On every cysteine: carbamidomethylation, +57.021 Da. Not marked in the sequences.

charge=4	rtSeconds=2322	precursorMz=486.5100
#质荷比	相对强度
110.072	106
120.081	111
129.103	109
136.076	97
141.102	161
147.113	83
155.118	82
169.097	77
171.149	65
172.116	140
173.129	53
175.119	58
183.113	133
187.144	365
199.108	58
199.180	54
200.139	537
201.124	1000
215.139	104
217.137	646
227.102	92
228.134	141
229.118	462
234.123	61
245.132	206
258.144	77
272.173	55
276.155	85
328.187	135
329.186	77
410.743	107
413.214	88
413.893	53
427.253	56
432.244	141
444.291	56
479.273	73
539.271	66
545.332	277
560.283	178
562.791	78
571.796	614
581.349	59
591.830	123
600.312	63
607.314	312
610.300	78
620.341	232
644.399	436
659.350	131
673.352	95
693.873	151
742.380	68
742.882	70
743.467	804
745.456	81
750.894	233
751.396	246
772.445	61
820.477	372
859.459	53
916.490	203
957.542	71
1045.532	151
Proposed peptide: N(deam)ITLNFGPQHPAAHGVLR
Estimated probability: 45%
Could also be: NITLN(deam)FGPQHPAAHGVLR, 45%; NITLNFGPQHPAAHGVLR at M+1, 5%
Taxon: Homo sapiens; Neutral mass: 1942.011 Da
Annotation for the first candidate: {"y1": 175.119, "y4": 444.291, "y5": 581.349, "y8": 820.477, "y8(2+)": 410.743, "y9": 957.542, "y9(2+)": 479.273, "y11(2+)": 591.830, "y12(2+)": 620.341, "y12(3+)": 413.893, "y13(2+)": 693.873, "y14(2+)": 750.894, "b2": 229.118, "y14-17(2+)": 742.380, "a2": 201.124, "imm. H": 110.072, "imm. F": 120.081, "y14-17(2+) M+1": 742.882, "y14(2+) M+1": 751.396}

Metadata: The sample derives from Homo sapiens. The protease here was trypsin. The fragmentation method was HCD.